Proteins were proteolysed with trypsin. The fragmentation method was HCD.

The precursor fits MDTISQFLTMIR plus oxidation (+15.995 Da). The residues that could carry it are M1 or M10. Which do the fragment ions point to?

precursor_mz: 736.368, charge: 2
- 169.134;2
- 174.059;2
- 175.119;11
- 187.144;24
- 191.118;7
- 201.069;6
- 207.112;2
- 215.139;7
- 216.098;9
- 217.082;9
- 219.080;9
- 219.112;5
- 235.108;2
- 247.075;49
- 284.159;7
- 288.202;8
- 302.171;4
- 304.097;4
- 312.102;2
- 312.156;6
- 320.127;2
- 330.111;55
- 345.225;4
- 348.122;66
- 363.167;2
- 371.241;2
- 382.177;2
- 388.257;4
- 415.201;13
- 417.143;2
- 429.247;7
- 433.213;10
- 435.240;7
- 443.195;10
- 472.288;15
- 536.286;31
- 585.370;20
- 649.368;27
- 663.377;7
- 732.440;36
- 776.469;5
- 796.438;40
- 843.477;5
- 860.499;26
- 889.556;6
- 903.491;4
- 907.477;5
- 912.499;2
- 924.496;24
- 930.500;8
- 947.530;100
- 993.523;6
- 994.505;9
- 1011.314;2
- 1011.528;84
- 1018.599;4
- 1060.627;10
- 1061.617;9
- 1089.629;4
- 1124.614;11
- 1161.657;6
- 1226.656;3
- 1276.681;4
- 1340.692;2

MDTISQFLTM[Oxidation]IR, with M10 as the site. A fit to b2 at 247.075, b3 at 348.122 and y8 at 1011.528 is obtained with M10 and not with M1.

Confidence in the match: 0.99
Identified fragments: 175.12 y1 | 187.14 internal-TI-CO | 215.14 internal-TI | 216.10 internal-SQ | 217.08 internal-DT | 219.08 a2 | 247.08 b2 | 284.16 internal-TIS-H2O | 288.20 y2 | 302.17 internal-TIS | 320.13 a3 | 330.11 b3-H2O | 348.12 b3 | 363.17 internal-SQF | 371.24 y3-CH4SO | 435.24 y3 | 443.20 b4-H2O | 472.29 y4-CH4SO | 536.29 y4 | 585.37 y5-CH4SO | 649.37 y5 | 732.44 y6-CH4SO | 796.44 y6 | 860.50 y7-CH4SO | 907.48 y7-NH3 | 924.50 y7 | 947.53 y8-CH4SO | 993.52 y8-H2O | 994.51 y8-NH3 | 1011.53 y8 | 1124.61 y9 | 1161.66 y10-CH4SO | 1276.68 y11-CH4SO | 1340.69 y11